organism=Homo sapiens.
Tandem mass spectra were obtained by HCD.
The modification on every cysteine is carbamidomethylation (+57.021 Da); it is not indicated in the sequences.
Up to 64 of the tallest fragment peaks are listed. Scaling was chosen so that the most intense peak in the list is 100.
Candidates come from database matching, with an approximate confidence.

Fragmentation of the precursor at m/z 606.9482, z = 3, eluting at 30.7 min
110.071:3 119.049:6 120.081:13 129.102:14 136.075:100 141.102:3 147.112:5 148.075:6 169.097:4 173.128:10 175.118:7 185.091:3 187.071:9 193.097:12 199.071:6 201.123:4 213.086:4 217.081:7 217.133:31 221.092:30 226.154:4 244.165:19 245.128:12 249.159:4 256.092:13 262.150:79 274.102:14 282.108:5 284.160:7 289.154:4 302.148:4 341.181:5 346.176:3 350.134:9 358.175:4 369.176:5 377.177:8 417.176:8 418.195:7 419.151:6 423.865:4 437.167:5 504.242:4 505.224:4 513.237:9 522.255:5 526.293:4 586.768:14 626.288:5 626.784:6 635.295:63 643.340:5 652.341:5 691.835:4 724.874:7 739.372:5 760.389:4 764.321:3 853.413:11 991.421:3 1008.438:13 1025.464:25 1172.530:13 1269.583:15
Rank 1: YGESLPFGDNSFKDSR
ID confidence: secure
Also possible: none close
PTMs: none
Molecular formula: C80H115N21O28
Share of listed intensity explained: 79%
Bond coverage: 12 of 15
Protein match: Lysosomal Pro-X carboxypeptidase (PRCP, P42785)
Location: 125-140
Organism: Homo sapiens
Observed mass: 1817.823 Da
Matched peaks: 175.118 [y1], 262.150 [y2], 377.177 [y3], 652.341 [y5], 739.372 [y6], 853.413 [y7], 1025.464 [y9], 513.237 [y9++], 1172.530 [y10], 586.768 [y10++], 1269.583 [y11], 635.295 [y11++], 691.835 [y12++], 221.092 [b2], 350.134 [b3], 437.167 [b4], 1008.438 [y9-NH3], 626.288 [y11-H2O++], 626.784 [y11-NH3++], 419.151 [b4-H2O], 193.097 [a2], 173.128 [internal SL-CO], 187.071 [internal GE], 199.071 [internal ES-H2O], 201.123 [internal SL], 217.081 [internal ES], 217.133 [internal PF-CO], 245.128 [internal PF], 256.092 [internal GES-H2O], 274.102 [internal GES], 302.148 [internal PFG], 417.176 [internal PFGD], 120.081 [imm(F)], 136.075 [imm(Y)]